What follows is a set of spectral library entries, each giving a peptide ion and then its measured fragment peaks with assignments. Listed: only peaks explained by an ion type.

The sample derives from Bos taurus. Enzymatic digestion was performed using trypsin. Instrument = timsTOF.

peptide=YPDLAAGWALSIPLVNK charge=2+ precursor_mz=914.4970
261.124 2 "b2"
261.154 4 "y2"
360.221 1 "y3"
376.147 3 "b3"
397.205 6 "PDLA internal"
461.234 4 "a4"
468.240 3 "PDLAA internal"
489.228 9 "b4"
553.326 3 "y5-NH3"
560.265 13 "b5"
570.357 34 "y5"
631.304 10 "b6"
688.318 4 "b7"
770.468 14 "y7"
883.558 17 "y8"
905.494 6 "p-H2O^2"
945.443 5 "b9"
954.590 13 "y9"
1145.553 2 "b11"
1339.759 3 "y13"
1827.985 100 "p"
Confidence: near certain

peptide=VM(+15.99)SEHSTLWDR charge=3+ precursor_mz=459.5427
336.126 8 "SEH-H2O internal"
354.141 9 "SEH internal"
441.169 3 "SEHS internal"
476.218 29 "y3"
513.237 12 "y8-H2O^2"
557.259 3 "y9-NH3^2"
565.764 24 "y9^2"
589.302 8 "y4"
600.244 3 "b5"
607.282 16 "y10-CH4SO^2"
623.276 4 "b6-CH4SO"
630.274 5 "y10-H2O^2"
630.771 5 "y10-NH3^2"
639.277 23 "y10^2"
672.359 4 "y5-H2O"
690.353 20 "y5"
759.382 3 "y6-H2O"
760.374 9 "y6-NH3"
770.318 3 "b7-H2O"
777.389 100 "y6"
896.432 18 "y7-H2O"
914.442 10 "y7"
1043.493 18 "y8"
Confidence: near certain

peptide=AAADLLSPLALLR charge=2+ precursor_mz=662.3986
214.120 2 "b3"
229.117 4 "DL internal"
300.154 3 "ADL internal"
314.203 2 "LLS internal"
329.141 12 "b4"
342.197 1 "DLL internal"
371.188 9 "AADL internal"
401.288 2 "y3"
414.233 4 "a5"
424.210 3 "b5-H2O"
442.223 13 "b5"
472.315 5 "y4"
527.315 8 "a6"
555.308 7 "b6"
585.404 5 "y5"
624.331 6 "b7-H2O"
642.342 3 "b7"
665.426 1 "y6-NH3"
682.455 63 "y6"
769.486 100 "y7"
882.568 57 "y8"
977.637 1 "y9-H2O"
995.653 15 "y9"
1110.668 3 "y10"
1163.717 1 "y11-H2O"
1181.725 3 "y11"
1182.729 3 "y11 M+1"
Confidence: near certain

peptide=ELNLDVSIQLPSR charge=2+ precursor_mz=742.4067
215.137 9 "a2"
245.123 2 "y2-NH3"
328.184 2 "LDV internal"
339.168 16 "b3-H2O"
341.189 2 "y3-H2O"
357.175 20 "b3"
359.202 26 "y3"
452.247 7 "b4-H2O"
470.256 18 "b4"
472.284 18 "y4"
555.311 5 "y10-H2O^2"
557.288 3 "a5"
567.274 10 "b5-H2O"
585.284 13 "b5"
600.340 34 "y5"
656.359 9 "a6"
666.339 7 "b6-H2O"
667.320 7 "b6-NH3"
684.349 3 "b6"
713.425 42 "y6"
733.890 2 "p-NH3^2"
753.375 10 "b7-H2O"
771.382 5 "b7"
782.439 2 "y7-H2O"
800.458 100 "y7"
899.524 35 "y8"
996.548 2 "y9-H2O"
1014.551 88 "y9"
1125.607 2 "b10"
1127.637 17 "y10"
1241.676 17 "y11"
Confidence: near certain

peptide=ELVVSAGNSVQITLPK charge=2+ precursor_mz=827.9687
215.139 31 "a2"
243.133 28 "b2"
244.166 31 "y2"
342.202 42 "b3"
423.258 18 "b4-H2O"
441.266 27 "b4"
458.290 22 "y4"
510.286 13 "b5-H2O"
528.309 26 "b5"
571.377 21 "y5"
657.377 39 "y13^2"
798.507 14 "y7"
885.534 21 "y8"
1056.602 100 "y10"
1110.621 10 "y11-NH3"
1127.640 33 "y11"
1214.669 35 "y12"
1215.670 39 "y12 M+1"
1313.753 19 "y13"
Confidence: near certain